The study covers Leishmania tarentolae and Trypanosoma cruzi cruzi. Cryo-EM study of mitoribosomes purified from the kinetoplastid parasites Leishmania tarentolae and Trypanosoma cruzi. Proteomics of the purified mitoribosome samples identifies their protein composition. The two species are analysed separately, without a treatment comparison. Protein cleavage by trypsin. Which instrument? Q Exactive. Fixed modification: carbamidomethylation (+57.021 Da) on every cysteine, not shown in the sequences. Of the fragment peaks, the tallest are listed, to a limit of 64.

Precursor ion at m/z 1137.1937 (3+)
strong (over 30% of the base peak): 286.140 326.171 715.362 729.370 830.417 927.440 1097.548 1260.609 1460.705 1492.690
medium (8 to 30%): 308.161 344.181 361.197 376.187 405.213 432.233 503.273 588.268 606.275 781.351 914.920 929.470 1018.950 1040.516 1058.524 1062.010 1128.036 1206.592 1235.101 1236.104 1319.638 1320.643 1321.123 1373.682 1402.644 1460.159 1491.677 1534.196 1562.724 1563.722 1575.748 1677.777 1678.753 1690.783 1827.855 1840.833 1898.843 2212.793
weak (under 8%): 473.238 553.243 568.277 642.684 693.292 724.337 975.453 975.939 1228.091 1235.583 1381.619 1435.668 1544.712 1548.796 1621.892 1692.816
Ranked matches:
1) ETLFDYGDSKNQIAHDDSIYGLPDFMYVR 99%
Backbone bonds with an ion: 16 of 28; Taxon: Leishmania tarentolae
Assigned peaks: 326.171 -> b3-H2O; 344.181 -> b3; 376.187 -> internal LFD; 473.238 -> b4-H2O; 588.268 -> b5-H2O; 606.275 -> b5; 715.362 -> y5; 927.440 -> y7; 1018.950 -> b18++; 1040.516 -> y8; 1062.010 -> y18-NH3++; 1097.548 -> y9; 1235.101 -> y21++; 1260.609 -> y10; 1321.123 -> y23++; 1373.682 -> y11; 1402.644 -> y24++; 1460.159 -> y25++; 1460.705 -> y12; 1575.748 -> y13; 1690.783 -> y14; 1827.855 -> y15; 1898.843 -> y16
Likely co-fragmented peptide: DIGFYNAGDNFEVTPEAAWR [z=2] - 286.140 -> b3; 361.197 -> y2; 432.233 -> y3; 503.273 -> y4; 729.370 -> y6; 781.351 -> b7; 830.417 -> y7; 1058.524 -> y9; 1319.638 -> y11; 1491.677 -> y13; 1562.724 -> y14